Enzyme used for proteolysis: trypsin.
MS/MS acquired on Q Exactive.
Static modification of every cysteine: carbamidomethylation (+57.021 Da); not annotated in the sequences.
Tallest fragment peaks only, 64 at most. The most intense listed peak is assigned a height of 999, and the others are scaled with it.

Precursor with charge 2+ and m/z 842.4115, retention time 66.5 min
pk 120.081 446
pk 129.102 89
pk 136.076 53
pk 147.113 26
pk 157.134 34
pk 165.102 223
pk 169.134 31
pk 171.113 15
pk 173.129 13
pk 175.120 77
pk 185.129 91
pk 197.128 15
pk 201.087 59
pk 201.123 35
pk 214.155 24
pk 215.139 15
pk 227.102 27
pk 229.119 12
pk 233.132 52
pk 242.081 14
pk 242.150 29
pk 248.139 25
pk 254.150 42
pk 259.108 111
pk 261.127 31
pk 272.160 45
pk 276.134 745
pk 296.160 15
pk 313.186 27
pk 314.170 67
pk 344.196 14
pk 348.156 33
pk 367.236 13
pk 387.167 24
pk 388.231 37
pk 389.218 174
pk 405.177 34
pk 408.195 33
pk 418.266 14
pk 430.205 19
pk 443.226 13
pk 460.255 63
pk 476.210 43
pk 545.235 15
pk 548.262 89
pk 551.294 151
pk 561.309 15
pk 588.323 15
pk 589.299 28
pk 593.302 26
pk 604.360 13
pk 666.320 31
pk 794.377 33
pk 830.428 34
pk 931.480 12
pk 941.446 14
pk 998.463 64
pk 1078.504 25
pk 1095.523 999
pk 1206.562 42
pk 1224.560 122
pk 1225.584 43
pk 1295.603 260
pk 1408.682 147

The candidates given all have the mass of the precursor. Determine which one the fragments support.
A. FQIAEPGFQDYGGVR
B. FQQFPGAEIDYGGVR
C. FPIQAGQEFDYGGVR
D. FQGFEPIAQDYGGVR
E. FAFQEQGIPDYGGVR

Choice A (FQIAEPGFQDYGGVR).

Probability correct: 99%
Peak assignments: F immonium = 120.081; Y immonium = 136.076; IA-CO internal = 157.134; y1 = 175.120; IA internal = 185.129; AE internal = 201.087; QI-CO internal = 214.155; EP internal = 227.102; QI internal = 242.150; a2 = 248.139; b2-NH3 = 259.108; b2 = 276.134; IAE-H2O internal = 296.160; QIA internal = 313.186; IAE internal = 314.170; y4 = 388.231; b3 = 389.218; PGFQ internal = 430.205; b4-NH3 = 443.226; b4 = 460.255; PGFQD internal = 545.235; y10^2 = 548.262; y5 = 551.294; b5 = 589.299; y6 = 666.320; y7 = 794.377; y8 = 941.446; y9 = 998.463; y10-NH3 = 1078.504; y10 = 1095.523; y11-H2O = 1206.562; y11 = 1224.560; y12 = 1295.603; y13 = 1408.682